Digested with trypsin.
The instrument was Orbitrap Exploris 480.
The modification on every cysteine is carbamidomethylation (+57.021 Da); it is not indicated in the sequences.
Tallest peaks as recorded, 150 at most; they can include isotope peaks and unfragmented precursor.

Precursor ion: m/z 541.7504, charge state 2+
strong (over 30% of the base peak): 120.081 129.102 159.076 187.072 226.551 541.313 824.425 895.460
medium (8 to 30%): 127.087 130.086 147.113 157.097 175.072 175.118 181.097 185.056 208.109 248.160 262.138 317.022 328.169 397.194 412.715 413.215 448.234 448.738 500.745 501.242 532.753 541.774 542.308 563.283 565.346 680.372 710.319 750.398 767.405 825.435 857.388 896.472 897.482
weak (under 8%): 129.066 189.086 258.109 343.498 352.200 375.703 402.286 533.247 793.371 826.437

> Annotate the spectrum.
* 147.113 = y1
* 248.160 = y2
* 563.283 = y6
* 710.319 = y7
* 857.388 = y8
* 129.102 = y1-H2O
* 130.086 = y1-NH3
* 208.109 = b2-H2O
* 532.753 = prec-H2O++
* 120.081 = immonium F

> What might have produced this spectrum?
QPFM(ox)GGNSTK
Confidence: 0.99